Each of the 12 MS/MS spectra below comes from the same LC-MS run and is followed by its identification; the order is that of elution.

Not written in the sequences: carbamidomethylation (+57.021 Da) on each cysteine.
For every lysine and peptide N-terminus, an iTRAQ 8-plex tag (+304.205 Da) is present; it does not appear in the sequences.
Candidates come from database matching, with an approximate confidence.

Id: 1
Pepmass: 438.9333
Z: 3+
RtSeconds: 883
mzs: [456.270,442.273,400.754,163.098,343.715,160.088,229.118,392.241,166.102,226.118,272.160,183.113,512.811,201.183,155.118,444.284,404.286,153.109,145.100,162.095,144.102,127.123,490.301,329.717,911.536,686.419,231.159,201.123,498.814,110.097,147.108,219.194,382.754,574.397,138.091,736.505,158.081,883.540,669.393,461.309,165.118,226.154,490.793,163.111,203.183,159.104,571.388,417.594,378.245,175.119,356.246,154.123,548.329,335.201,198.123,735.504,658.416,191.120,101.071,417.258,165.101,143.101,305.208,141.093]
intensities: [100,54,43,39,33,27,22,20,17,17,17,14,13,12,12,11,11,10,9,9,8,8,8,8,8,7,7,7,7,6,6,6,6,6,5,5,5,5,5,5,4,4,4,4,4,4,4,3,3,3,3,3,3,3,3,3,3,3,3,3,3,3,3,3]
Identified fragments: 461.31 b(1) +R; 231.16 b(1)++; 686.42 b(3) +PQ; 343.72 b(3)++; 392.24 b(4)++ +P; 911.54 b(5) +Q; 456.27 b(5)++; 512.81 b(6)++ +L; 548.33 b(7)++ +A; 201.12 y(2)-H2O; 272.16 y(3)-H2O; 669.39 b(3)-NH3; 335.20 b(3)-NH3++; 883.54 a(5); 101.07 imm(Q)
Call: RPQPQLATV via the M+1 peak
P(correct): 0.98

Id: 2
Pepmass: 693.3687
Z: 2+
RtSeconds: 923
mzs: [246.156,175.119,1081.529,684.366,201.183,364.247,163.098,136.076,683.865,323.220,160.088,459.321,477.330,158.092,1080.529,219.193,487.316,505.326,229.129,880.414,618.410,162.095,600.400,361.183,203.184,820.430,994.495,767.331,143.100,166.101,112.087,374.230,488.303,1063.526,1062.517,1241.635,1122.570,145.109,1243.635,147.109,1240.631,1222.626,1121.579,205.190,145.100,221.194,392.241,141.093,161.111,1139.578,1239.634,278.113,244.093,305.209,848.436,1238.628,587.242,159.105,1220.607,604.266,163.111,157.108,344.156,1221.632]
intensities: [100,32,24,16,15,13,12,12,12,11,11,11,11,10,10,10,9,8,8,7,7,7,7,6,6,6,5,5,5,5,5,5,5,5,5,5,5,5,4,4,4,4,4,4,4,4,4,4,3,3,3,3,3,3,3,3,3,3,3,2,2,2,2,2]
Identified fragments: 175.12 y(1) +R; 246.16 y(2) +A; 361.18 y(3) +D; 604.27 y(5) +NE; 767.33 y(6) +Y; 880.41 y(7) +I; 392.24 b(1) +S; 505.33 b(2) +I; 618.41 b(3) +I; 1139.58 b(7); 157.11 y(1)-H2O; 158.09 y(1)-NH3; 229.13 y(2)-NH3; 344.16 y(3)-NH3; 587.24 y(5)-NH3; 487.32 b(2)-H2O; 600.40 b(3)-H2O; 1121.58 b(7)-H2O; 1122.57 b(7)-NH3; 364.25 a(1); 477.33 a(2); 683.87 parent-H2O++; 684.37 parent-NH3++; 244.09 internal NE; 278.11 internal YN; 112.09 imm(R-NH3); 136.08 imm(Y); 305.21 tag ion
Call: SIIYNEDAR via the M+1 peak
P(correct): 0.99

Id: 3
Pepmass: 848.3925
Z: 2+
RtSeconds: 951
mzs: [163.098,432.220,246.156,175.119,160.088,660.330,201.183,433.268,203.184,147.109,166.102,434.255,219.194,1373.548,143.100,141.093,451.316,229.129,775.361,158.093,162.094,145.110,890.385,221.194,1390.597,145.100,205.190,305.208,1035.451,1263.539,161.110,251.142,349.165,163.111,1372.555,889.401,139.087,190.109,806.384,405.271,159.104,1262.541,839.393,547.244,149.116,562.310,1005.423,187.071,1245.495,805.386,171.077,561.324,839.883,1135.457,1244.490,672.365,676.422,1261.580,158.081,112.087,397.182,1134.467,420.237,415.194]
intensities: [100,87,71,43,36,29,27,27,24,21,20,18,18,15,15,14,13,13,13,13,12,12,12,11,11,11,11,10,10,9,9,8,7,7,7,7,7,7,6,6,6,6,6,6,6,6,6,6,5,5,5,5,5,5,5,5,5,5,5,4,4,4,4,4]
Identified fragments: 175.12 y(1) +R; 246.16 y(2) +A; 432.22 y(4) +GE; 547.24 y(5) +D; 660.33 y(6) +L; 775.36 y(7) +D; 890.39 y(8) +N(+0.98); 1005.42 y(9) +D; 1134.47 y(10) +E; 433.27 b(1) +Q; 561.32 b(2) +Q; 805.39 b(4) +ED; 1035.45 b(6) +N(+0.98)D; 158.09 y(1)-NH3; 229.13 y(2)-NH3; 415.19 y(4)-NH3; 1244.49 y(11)-H2O; 1245.50 y(11)-NH3; 672.37 b(3)-H2O; 405.27 a(1); 839.39 parent-NH3++; 187.07 internal GE; 112.09 imm(R-NH3); 806.38 b(4) M+1
Call: QQEDN(+0.98)DLDGEAR via the M+1 peak
P(correct): 0.85
Next best: anything else, probability 0.15

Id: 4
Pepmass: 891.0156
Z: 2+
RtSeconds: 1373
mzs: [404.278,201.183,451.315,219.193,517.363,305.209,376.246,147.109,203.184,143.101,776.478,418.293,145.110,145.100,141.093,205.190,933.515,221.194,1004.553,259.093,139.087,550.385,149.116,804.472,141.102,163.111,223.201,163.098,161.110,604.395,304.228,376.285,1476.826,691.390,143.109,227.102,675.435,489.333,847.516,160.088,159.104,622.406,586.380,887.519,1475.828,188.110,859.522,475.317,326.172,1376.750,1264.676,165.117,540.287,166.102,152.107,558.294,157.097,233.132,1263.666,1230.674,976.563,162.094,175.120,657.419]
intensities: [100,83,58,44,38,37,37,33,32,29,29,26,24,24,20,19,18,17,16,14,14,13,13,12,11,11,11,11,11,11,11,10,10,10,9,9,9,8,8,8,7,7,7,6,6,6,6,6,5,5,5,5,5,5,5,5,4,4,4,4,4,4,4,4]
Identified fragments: 451.32 y(1) +K; 550.39 y(2) +V; 776.48 y(4) +PE; 847.52 y(5) +A; 976.56 y(6) +E; 1263.67 y(9) +SAE; 1376.75 y(10) +I; 404.28 b(1) +V; 517.36 b(2) +I; 604.40 b(3) +S; 675.44 b(4) +A; 804.47 b(5) +E; 933.52 b(6) +E; 1004.55 b(7) +A; 586.38 b(3)-H2O; 657.42 b(4)-H2O; 376.29 a(1); 326.17 internal PEV; 305.21 tag ion; 1264.68 y(9) M+1
Call: VISAEEAPEVK via the M+1 peak
P(correct): 0.99

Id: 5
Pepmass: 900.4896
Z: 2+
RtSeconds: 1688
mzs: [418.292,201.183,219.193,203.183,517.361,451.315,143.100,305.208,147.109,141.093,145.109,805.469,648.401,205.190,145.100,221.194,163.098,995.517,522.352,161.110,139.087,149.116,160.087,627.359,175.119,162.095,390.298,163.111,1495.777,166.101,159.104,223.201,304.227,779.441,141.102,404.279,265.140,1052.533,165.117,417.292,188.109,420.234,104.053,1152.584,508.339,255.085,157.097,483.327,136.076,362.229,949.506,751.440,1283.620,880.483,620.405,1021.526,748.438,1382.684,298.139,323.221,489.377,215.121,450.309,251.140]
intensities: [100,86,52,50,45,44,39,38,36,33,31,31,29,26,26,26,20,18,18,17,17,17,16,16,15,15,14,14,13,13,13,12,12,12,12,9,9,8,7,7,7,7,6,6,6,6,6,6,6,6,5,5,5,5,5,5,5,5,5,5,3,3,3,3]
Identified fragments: 451.32 y(1) +K; 522.35 y(2) +A; 748.44 y(4) +PE; 805.47 y(5) +G; 1152.58 y(8) +MTN(+0.98); 1283.62 y(9) +M; 1382.68 y(10) +V; 418.29 b(1) +L; 517.36 b(2) +V; 648.40 b(3) +M; 779.44 b(4) +M; 880.48 b(5) +T; 995.52 b(6) +N(+0.98); 1052.53 b(7) +G; 390.30 a(1); 620.41 a(3); 298.14 internal PEA; 104.05 imm(M); 305.21 tag ion
Call: LVMMTN(+0.98)GPEAK
P(correct): 0.99

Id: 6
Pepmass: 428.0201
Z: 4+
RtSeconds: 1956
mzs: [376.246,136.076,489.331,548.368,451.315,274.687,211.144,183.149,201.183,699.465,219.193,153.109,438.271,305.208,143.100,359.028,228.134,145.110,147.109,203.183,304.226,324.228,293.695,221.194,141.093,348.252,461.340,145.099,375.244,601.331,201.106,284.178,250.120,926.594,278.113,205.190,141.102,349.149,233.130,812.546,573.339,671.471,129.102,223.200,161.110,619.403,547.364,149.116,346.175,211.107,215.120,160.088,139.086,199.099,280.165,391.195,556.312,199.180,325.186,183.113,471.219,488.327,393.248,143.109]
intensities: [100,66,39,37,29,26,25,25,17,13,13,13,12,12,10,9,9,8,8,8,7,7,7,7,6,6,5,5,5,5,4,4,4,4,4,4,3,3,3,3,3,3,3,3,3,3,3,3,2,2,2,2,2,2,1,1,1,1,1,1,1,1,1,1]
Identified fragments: 451.32 y(1) +K; 548.37 y(2) +P; 274.69 y(2)++; 619.40 y(3) +A; 376.25 b(1) +A; 489.33 b(2) +I; 699.47 b(4) +PL; 812.55 b(5) +L; 926.59 b(6) +N; 348.25 a(1); 461.34 a(2); 671.47 a(4); 183.15 internal IP-CO; 211.14 internal IP; 228.13 internal LN; 278.11 internal NY; 324.23 internal IPL; 349.15 internal NYA; 391.20 internal LNY; 438.27 internal PLLN; 601.33 internal PLLNY; 136.08 imm(Y); 305.21 tag ion
Call: AIPLLNYAPK via the M+1 peak
P(correct): 0.99

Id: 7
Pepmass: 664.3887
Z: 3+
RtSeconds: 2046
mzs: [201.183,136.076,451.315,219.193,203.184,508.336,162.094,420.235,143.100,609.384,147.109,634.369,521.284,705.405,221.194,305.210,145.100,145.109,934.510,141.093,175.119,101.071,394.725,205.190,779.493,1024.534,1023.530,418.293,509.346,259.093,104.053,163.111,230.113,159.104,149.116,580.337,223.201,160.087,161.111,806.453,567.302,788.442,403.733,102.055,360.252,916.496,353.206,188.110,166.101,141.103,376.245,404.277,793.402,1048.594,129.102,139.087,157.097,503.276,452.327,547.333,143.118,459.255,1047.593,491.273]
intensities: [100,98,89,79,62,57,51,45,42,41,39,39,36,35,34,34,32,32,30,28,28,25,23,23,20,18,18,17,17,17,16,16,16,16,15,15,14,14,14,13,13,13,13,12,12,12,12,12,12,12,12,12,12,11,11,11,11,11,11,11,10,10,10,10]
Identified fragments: 451.32 y(1) +K; 508.34 y(2) +G; 609.38 y(3) +T; 779.49 y(5) +GI; 420.24 b(1) +D; 521.28 b(2) +T; 634.37 b(3) +I; 705.41 b(4) +A; 806.45 b(5) +T; 934.51 b(6) +Q; 1047.59 b(7) +L; 503.28 b(2)-H2O; 788.44 b(5)-H2O; 916.50 b(6)-H2O; 101.07 imm(Q); 136.08 imm(Y); 305.21 tag ion; 1048.59 b(7) M+1
Call: DTIATQLYGITGK via the M+2 peak
P(correct): 0.99

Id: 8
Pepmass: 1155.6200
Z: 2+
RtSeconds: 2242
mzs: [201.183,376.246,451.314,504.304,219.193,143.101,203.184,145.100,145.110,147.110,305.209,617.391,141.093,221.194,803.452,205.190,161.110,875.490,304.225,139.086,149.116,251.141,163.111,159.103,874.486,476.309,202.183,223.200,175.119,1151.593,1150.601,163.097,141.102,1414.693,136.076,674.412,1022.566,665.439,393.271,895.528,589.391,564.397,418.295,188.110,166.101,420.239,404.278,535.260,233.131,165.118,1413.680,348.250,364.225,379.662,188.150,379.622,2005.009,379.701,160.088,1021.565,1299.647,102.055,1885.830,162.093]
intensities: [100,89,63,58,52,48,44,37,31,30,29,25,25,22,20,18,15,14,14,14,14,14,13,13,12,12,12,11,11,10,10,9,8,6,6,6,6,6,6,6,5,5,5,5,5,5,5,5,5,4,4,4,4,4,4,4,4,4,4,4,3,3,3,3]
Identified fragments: 451.31 y(1) +K; 564.40 y(2) +L; 665.44 y(3) +T; 895.53 y(5) +TE; 376.25 b(1) +A; 504.30 b(2) +Q; 617.39 b(3) +L; 674.41 b(4) +G; 803.45 b(5) +E; 874.49 b(6) +A; 1021.57 b(7) +F; 1150.60 b(8) +E; 348.25 a(1); 476.31 a(2); 589.39 a(3); 102.06 imm(E); 305.21 tag ion; 875.49 b(6) M+1; 1022.57 b(7) M+1
Call: AQLGEAFEFDTETLK via the M+3 peak
P(correct): 0.99

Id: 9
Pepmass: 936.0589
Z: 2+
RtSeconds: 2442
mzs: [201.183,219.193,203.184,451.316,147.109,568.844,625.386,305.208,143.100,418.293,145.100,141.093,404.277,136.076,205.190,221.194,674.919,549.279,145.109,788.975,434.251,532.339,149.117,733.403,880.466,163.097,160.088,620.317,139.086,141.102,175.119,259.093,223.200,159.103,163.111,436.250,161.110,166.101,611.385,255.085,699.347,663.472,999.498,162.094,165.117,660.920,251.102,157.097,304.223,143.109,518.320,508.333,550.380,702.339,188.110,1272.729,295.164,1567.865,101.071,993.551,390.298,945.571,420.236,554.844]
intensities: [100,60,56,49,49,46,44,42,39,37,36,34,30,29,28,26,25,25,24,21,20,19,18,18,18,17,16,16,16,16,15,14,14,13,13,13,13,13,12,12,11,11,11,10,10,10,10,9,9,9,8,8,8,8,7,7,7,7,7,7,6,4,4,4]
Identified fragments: 451.32 y(1) +K; 550.38 y(2) +V; 663.47 y(3) +L; 434.25 b(1) +E; 549.28 b(2) +D; 620.32 b(3) +A; 733.40 b(4) +L; 880.47 b(5) +F; 993.55 b(6) +I; 305.21 tag ion
Call: EDALFIVN(+0.98)LVK via the M+1 peak
P(correct): 0.85
Next best: anything else, probability 0.15

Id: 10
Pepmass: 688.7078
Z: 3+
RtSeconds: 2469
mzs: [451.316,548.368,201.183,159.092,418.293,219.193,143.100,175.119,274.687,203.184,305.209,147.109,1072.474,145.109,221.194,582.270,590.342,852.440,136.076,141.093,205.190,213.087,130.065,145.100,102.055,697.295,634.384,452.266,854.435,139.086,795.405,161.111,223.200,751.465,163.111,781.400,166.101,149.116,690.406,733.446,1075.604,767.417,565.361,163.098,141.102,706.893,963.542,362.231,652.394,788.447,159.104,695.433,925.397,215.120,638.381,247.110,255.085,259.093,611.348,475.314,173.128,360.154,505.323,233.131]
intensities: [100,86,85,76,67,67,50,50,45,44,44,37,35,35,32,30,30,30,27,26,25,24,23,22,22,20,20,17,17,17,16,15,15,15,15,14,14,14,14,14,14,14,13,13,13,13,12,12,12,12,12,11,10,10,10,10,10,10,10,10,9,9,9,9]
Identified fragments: 451.32 y(1) +K; 548.37 y(2) +P; 274.69 y(2)++; 695.43 y(3) +F; 418.29 b(1) +L; 505.32 b(2) +S; 781.40 b(4) +M(+15.99)E; 852.44 b(5) +A; 102.06 imm(E); 159.09 imm(W); 305.21 tag ion
Call: LSM(+15.99)EAWESIFPK via the M+2 peak
P(correct): 0.99

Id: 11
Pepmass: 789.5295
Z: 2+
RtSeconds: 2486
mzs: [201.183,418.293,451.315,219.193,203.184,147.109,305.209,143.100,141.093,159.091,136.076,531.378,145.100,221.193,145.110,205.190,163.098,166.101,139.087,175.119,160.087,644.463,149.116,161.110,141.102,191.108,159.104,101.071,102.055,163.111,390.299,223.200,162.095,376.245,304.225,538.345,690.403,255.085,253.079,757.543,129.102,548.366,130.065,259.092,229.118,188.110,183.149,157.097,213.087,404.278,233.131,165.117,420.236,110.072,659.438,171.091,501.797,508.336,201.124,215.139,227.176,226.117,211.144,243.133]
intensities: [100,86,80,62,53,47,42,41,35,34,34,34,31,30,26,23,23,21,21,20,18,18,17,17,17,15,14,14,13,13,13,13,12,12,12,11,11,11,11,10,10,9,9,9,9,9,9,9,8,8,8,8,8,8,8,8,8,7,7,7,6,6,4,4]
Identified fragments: 451.32 y(1) +K; 418.29 b(1) +L; 531.38 b(2) +I; 644.46 b(3) +I; 757.54 b(4) +L; 690.40 y(3)-NH3; 390.30 a(1); 101.07 imm(Q); 305.21 tag ion
Call: LIILLQQK via the M+1 peak
P(correct): 0.90

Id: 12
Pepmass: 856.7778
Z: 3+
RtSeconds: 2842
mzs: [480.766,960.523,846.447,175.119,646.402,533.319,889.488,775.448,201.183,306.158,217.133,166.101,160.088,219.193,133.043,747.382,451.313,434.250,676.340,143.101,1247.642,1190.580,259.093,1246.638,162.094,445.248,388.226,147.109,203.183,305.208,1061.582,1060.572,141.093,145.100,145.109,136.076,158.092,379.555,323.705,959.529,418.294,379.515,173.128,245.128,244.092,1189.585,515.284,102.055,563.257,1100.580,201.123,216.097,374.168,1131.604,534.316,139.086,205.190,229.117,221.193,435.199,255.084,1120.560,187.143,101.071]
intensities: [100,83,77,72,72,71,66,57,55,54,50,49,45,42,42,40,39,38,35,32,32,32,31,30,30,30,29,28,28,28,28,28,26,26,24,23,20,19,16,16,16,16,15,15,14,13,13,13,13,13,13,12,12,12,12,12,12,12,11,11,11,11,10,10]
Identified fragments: 175.12 y(1) +R; 306.16 y(2) +M; 435.20 y(3) +E; 563.26 y(4) +Q; 676.34 y(5) +L; 747.38 y(6) +A; 846.45 y(7) +V; 959.53 y(8) +I; 1060.57 y(9) +T; 1131.60 y(10) +A; 1246.64 y(11) +D; 434.25 b(1) +E; 533.32 b(2) +V; 646.40 b(3) +L; 775.45 b(4) +E; 889.49 b(5) +N; 960.52 b(6) +A; 1120.56 b(7) +C; 158.09 y(1)-NH3; 1189.59 b(8)-H2O; 173.13 internal SI-CO; 201.12 internal SI; 216.10 internal EN-CO; 229.12 internal ID; 244.09 internal EN; 101.07 imm(Q); 102.06 imm(E); 133.04 imm(C(cam)); 305.21 tag ion; 1061.58 y(9) M+1; 1190.58 b(8)-H2O M+1; 1247.64 y(11) M+1
Call: EVLENACSIDATIVALQEMR via the M+2 peak
P(correct): 0.99

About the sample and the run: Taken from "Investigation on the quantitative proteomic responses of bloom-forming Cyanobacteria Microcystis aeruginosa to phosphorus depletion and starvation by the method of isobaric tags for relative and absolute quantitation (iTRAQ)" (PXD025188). Taxon: Microcystis aeruginosa. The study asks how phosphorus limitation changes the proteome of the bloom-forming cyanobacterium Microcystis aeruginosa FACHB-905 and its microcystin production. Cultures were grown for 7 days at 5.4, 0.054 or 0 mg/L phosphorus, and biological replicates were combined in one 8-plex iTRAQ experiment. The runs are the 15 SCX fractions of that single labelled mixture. The sample: strain: FACHB-905; material: cells; medium: BG-11 with varied phosphorus; time: 7 days; mixed conditions: phosphorus 5.4 mg/L (2 replicates), 0.054 mg/L (3 replicates), 0 mg/L (3 replicates); fraction: SCX fraction 5. Digestion: trypsin. Measured on Q Exactive HF (HCD).